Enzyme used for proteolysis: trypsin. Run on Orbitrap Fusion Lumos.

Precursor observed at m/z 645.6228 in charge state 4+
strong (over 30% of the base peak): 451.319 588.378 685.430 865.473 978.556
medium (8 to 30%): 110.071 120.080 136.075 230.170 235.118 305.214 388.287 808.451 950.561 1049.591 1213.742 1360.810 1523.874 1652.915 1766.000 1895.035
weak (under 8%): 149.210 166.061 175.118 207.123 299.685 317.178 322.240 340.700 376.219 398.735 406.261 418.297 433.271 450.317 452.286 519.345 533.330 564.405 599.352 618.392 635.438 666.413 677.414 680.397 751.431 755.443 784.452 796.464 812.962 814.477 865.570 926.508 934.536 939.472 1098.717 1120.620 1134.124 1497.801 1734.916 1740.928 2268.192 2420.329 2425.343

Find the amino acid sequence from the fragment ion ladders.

For precursor m/z 645.6228 and charge 4+: neutral mass 2578.462 Da.

y fragments, read from the C-terminus, starting with one water and one proton (19.018):
y1 451.319: +432.301 = K(+304.21)
y2 588.378: +137.059 = H
y3 685.430: +97.052 = P
y4 814.477: +129.047 = E
Gap between the last y ion and the whole peptide (MH+): 1764.99 = unidentified residues

b series from the N-terminal end, starting value H+ (1.007):
b1 406.261: +405.254 = T with the terminal +304.21
b2 519.345: +113.084 = L/I
b3 666.413: +147.068 = F
b4 1098.717: +432.304 = K(+304.21)
b5 1213.742: +115.025 = D
b6 1360.810: +147.068 = F
b7 1523.874: +163.064 = Y
b8 1652.915: +129.041 = E
b9 1766.000: +113.085 = L/I
b10 1895.035: +129.035 = E
Delta mass, final b ion to full peptide (MH+ minus water): 666.42 = unidentified residues

The peptide assignment is (+304.21)-TIFK(+304.21)DFYELEPHK(+304.21), for which the calculated mass is 2578.462 Da. The masses do not tell L from I, so that choice is not read from the ladders.

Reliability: high, 99%
Peak identities:
immonium H: 110.07
immonium F: 120.08
immonium Y: 136.08
internal PH-CO: 207.12
internal PH: 235.12
whole tag: 305.21
y4-H2O²⁺: 398.74
b1: 406.26
y1: 451.32
b2: 519.35
y2: 588.38
b3: 666.41
y3: 685.43
y4-H2O: 796.46
y4: 814.48
b4: 1098.72
b5: 1213.74
b6: 1360.81
b7: 1523.87
b8: 1652.92
b9: 1766.00
b10: 1895.04